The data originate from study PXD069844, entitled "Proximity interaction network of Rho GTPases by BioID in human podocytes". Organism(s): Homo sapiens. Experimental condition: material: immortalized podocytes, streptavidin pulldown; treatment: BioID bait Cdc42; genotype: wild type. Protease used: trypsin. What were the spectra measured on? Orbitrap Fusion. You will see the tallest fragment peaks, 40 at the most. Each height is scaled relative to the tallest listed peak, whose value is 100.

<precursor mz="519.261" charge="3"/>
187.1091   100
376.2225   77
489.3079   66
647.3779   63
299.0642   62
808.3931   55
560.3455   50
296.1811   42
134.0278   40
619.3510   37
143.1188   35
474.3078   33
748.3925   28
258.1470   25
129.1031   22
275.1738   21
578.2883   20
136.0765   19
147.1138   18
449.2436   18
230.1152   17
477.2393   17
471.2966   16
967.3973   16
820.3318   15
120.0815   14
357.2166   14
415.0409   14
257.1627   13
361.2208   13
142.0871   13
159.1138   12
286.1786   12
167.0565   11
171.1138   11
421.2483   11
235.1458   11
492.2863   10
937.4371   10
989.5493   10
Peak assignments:
mz,ion
147.11,y1 +K
275.17,y2 +Q
376.22,y3 +T
489.31,y4 +L
560.35,y5 +A
647.38,y6 +S
808.39,y7 +C(cm)
937.44,y8 +E
171.11,b2 +AV
357.22,b3 +K(cm)
619.35,b5 +YV
748.39,b6 +E
129.10,y1-H2O
257.16,y2-H2O
258.15,y2-NH3
471.30,y4-H2O
143.12,a2
230.12,TQ internal
286.18,VK(cm) internal
449.24,VK(cm)Y internal
578.29,K(cm)YVE internal
136.08,Imm-Y
Top hit: AVK(cm)YVEC(cm)SALTQK (more likely than not)
Neutral mass: 1554.761 Da